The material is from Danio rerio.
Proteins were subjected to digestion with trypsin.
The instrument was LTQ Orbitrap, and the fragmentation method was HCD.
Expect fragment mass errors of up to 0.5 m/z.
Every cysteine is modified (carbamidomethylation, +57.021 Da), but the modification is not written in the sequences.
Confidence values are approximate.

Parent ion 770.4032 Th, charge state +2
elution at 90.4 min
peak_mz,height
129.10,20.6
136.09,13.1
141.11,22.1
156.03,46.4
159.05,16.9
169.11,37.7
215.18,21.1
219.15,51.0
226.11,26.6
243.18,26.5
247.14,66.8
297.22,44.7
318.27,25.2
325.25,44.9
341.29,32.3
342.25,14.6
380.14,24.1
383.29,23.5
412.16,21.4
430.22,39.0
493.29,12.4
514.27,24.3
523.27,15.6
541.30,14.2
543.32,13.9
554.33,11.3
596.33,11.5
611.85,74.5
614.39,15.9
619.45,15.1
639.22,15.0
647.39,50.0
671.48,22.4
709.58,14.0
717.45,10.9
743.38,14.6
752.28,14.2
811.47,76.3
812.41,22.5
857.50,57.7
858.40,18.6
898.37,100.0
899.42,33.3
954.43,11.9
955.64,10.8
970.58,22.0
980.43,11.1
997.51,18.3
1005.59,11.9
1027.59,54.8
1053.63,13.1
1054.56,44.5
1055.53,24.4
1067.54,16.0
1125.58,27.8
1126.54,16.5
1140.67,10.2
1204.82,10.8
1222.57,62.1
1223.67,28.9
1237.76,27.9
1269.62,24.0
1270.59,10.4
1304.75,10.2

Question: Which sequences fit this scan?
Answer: VFAPAGVSPTVMNLH
Estimated confidence: 99%

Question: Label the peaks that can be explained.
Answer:
m/z 898.37: y8
m/z 811.47: y7
m/z 611.85: y12++
m/z 247.14: b2
m/z 1222.57: y12
m/z 219.15: a2
m/z 647.39: y13++
m/z 156.03: y1
m/z 1054.56: y10
m/z 899.42: y8 iso1
m/z 1223.67: y12 iso1
m/z 1125.58: y11
m/z 318.27: b3
m/z 1055.53: y10 iso1
m/z 514.27: y4
m/z 383.29: y3
m/z 812.41: y7 iso1
m/z 997.51: y9
m/z 1126.54: y11 iso1
m/z 614.39: a7
m/z 543.32: b6
m/z 596.33: y5-NH3

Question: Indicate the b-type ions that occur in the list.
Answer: b2, b3 and b6.

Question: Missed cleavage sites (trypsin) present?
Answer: Zero.

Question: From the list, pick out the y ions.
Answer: y1, y3, y4, y7, y8, y9, y10, y11, y12 and y13.

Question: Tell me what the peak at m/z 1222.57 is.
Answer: At m/z 1222.57: y12, corresponding to the last 12 residues (PAGVSPTVMNLH), charge 1+.